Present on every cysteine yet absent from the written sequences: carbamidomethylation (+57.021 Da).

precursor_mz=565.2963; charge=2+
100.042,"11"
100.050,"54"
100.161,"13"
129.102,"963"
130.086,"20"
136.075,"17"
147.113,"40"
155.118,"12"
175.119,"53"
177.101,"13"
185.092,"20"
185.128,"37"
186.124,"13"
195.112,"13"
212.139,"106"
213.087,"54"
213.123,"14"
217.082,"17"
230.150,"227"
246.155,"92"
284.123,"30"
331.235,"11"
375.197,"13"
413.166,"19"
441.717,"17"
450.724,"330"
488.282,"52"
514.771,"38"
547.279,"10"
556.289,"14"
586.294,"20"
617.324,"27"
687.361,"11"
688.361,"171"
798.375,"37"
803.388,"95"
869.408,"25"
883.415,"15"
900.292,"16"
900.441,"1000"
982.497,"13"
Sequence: TKPDAELEAR
Match probability: 99%
PTMs: none
Formula: C47H80N14O18
Monoisotopic mass: 1128.5775 Da
Precursor error: +0.5 ppm
Matched intensity: 64%
Bonds covered: 9 of 9
Protein match: Uncharacterized protein (AXG93_1712s1150, A0A176VYW6)
Position in protein: 694-703
Protein's organism: Marchantia polymorpha
Observed mass: 1128.578 Da
Fragment annotation:
900.441,y8+
450.724,y8++
230.150,b2+
688.361,y6+
212.139,b2-H2O+
803.388,y7+
246.155,y2+
213.087,int PD
175.119,y1+
488.282,y4+
514.771,y9++
284.123,int PDA
617.324,y5+
185.092,int PD-CO
413.166,int PDAE
441.717,y8-H2O++
883.415,y8-NH3+
213.123,b2-NH3+
556.289,precursor-H2O++
375.197,y3+

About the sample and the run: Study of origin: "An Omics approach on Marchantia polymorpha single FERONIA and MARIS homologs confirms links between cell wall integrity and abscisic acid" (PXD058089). This sample is of Marchantia polymorpha origin. The sample: run type: fraction series; material: thallus with rhizoids; pooled conditions: Tak-1, Tak-2, Mpfer-1, Mpmri-1; extract: strong cation exchange fractionation; fraction: SCX fraction 6. The digest was prepared with trypsin. Fragmentation: HCD; instrument: Q Exactive Plus.